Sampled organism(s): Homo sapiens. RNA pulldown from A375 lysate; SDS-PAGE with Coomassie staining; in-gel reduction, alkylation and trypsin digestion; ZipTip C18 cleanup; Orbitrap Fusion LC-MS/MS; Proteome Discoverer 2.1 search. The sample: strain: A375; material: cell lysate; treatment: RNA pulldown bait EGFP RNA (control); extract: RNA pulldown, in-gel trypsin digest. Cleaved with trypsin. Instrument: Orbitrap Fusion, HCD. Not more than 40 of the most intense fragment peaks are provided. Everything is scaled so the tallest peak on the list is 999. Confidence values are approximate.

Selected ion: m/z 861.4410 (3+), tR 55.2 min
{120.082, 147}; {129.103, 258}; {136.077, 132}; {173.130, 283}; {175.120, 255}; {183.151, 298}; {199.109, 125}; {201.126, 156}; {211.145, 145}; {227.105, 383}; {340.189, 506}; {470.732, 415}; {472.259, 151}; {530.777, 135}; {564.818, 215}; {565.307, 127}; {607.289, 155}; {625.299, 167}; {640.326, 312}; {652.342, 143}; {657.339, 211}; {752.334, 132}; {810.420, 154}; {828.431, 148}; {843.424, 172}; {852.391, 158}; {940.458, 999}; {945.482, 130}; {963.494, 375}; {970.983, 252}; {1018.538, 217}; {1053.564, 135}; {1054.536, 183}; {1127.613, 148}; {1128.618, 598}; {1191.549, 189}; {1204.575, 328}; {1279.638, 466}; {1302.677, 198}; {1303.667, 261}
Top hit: GHTVTEPIQPLEPELPGEGQPEAR via the M+1 peak
P(correct): 80%
Alternatives: -
Neutral mass: 2581.301 Da (M+1 peak)
Matched peaks: [(175.120, "y1"), (472.259, "y4"), (657.339, "y6"), (940.458, "y9"), (470.732, "y9(2+)"), (1279.638, "y12"), (640.326, "y12(2+)"), (625.299, "b6"), (963.494, "b9"), (530.777, "b10(2+)"), (1302.677, "b12"), (607.289, "b6-H2O"), (945.482, "b9-H2O"), (340.189, "EPI internal")]